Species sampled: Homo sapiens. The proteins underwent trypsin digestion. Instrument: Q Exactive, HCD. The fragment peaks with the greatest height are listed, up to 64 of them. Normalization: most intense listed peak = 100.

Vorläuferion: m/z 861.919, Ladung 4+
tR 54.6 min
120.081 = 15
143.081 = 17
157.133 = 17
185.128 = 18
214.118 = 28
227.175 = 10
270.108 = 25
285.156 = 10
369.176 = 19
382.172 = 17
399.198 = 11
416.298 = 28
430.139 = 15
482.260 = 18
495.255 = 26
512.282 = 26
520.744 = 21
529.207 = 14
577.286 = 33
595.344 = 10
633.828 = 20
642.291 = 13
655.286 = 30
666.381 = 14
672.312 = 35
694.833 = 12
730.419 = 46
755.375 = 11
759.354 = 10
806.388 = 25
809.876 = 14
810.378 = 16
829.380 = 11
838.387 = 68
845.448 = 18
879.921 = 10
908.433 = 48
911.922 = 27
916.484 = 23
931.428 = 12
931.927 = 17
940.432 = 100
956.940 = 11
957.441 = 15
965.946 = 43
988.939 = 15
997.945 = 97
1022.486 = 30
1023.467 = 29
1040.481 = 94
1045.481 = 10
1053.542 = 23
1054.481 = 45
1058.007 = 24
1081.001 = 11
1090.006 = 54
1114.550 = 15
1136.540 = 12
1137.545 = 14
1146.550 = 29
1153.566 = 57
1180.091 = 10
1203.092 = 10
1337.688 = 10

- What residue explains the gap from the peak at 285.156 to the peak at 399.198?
  gap=114.042; residue=asparagine (N); residue mass=114.043

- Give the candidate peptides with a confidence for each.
  #1 AAAANLC(+57.02)PGDVILAIDGFGTESM(+15.99)THADAQDRIK - high

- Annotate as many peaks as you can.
  F immonium 120.081
b(2) 143.081
internal LA-CO 157.133
internal LA 185.128
b(3) 214.118
internal IL 227.175
internal PGD 270.108
b(4) 285.156
internal PGDV 369.176
b(5)-NH3 382.172
b(5) 399.198
y(3) 416.298
internal C(+57.02)PGD 430.139
internal PGDVI 482.260
b(6)-NH3 495.255
b(6) 512.282
internal PGDVIL 595.344
b(7)-NH3 655.286
b(7) 672.312
y(12)++ 694.833
y(6) 730.419
y(13)++ 759.354
y(15)-CH4SO++ 806.388
y(14)++ 809.876
y(14)++ 13C 810.378
y(15)-H2O++ 829.380
y(15)++ 838.387
y(7) 845.448
y(16)-CH4SO++ 879.921
y(17)-CH4SO++ 908.433
y(16)++ 911.922
y(8) 916.484
y(17)-H2O++ 931.428
y(17)-NH3++ 931.927
y(17)++ 940.432
y(18)-CH4SO++ 965.946
y(18)-H2O++ 988.939
y(18)++ 997.945
y(19)-CH4SO++ 1022.486
b(11) 1040.481
y(19)-H2O++ 1045.481
y(9) 1053.542
y(19)++ 1054.481
y(20)-CH4SO++ 1058.007
y(20)-H2O++ 1081.001
y(20)++ 1090.006
y(21)-CH4SO++ 1114.550
b(12)-NH3 1136.540
b(12)-NH3 13C 1137.545
y(21)++ 1146.550
b(12) 1153.566
y(22)++ 1203.092
b(14) 1337.688